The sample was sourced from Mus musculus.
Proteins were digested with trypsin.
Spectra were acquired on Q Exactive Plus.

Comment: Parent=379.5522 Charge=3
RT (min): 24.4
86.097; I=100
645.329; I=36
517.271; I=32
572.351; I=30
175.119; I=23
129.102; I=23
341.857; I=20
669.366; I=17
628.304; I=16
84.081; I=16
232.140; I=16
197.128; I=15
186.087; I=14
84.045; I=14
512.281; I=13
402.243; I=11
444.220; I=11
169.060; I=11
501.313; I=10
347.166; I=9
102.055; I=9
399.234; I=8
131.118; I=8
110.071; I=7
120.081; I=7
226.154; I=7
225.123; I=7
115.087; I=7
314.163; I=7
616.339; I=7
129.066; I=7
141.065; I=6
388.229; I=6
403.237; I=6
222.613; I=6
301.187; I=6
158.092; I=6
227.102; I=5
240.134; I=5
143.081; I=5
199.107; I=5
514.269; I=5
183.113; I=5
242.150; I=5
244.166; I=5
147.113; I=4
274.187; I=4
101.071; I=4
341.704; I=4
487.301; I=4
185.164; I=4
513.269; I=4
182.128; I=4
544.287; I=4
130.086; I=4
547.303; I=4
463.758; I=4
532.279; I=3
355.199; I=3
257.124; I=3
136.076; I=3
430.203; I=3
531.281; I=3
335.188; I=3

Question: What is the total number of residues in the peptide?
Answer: Number of residues: 10.

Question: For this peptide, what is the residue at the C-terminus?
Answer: Arginine, i.e. R.

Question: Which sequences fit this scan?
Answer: LPEKPKPN[Deamidated]GR, 99%

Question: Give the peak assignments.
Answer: immonium E-H2O 84.045; immonium K-NH3 84.081; immonium L/I 86.097; immonium E 102.055; y1-NH3 158.092; y1 175.119; y4 2+ 222.613; y2 232.140; y6 2+ 335.188; y9 3+ 341.857; y3 347.166; PEK internal 355.199; y7 2+ 399.234; y4 444.220; y8 2+ 463.758; y9 2+ 512.281; y6 669.366